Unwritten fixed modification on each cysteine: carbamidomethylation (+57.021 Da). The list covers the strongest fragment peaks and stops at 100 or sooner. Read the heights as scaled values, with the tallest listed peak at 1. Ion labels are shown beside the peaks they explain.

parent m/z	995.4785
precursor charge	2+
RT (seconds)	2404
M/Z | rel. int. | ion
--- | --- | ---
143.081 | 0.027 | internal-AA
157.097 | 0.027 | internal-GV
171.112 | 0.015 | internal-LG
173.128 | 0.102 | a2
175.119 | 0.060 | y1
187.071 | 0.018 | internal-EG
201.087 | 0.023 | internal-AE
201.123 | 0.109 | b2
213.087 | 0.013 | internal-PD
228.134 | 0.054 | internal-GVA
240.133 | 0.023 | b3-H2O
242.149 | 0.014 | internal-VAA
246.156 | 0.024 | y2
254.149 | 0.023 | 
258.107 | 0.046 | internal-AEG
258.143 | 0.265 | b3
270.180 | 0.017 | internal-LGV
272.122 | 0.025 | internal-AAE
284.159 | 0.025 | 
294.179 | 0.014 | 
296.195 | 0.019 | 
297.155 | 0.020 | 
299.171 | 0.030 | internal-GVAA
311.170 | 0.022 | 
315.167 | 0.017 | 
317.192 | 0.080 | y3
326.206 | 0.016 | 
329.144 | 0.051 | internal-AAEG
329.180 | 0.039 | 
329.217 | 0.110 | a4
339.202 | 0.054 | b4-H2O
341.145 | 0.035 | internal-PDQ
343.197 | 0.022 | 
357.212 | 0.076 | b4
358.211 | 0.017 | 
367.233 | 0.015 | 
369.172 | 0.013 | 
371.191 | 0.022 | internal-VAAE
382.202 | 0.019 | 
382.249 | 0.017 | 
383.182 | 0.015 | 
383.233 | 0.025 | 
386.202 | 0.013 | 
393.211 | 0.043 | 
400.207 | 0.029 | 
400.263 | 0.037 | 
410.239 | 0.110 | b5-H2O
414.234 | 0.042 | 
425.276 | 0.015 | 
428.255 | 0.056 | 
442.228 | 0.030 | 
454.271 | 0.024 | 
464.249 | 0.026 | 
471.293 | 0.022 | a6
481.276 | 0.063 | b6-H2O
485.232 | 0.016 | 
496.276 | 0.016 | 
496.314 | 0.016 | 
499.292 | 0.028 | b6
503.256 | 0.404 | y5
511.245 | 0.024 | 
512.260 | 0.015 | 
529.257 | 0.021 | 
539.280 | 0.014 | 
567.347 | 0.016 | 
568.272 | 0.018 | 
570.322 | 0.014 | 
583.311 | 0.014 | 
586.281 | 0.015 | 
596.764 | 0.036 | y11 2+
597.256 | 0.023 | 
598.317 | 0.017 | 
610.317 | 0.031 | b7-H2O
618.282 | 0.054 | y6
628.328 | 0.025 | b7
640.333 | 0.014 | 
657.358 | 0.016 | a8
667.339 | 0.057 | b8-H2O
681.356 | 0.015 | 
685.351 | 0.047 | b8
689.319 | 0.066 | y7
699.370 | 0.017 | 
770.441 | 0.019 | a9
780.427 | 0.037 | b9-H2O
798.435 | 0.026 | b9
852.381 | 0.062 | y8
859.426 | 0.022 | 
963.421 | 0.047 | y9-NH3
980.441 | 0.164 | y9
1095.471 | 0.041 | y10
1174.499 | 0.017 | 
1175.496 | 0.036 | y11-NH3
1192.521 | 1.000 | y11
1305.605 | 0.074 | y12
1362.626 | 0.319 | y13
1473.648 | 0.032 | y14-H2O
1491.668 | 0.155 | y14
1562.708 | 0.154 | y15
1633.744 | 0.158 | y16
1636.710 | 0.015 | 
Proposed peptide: SLGVAAEGLPDQYADGEAAR (confidence 0.99)
PTMs: none
Formula: C84H132N24O32
Monoisotopic mass: 1988.9439 Da
Precursor mass error: -0.8 ppm
Cleavages seen: 17 of 19
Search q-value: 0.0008
Observed mass: 1988.942 Da
Order taken from the database: S1-L2, G16-E17

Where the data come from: Experimental condition: material: liver. Digested with trypsin. Fragmentation was done with HCD.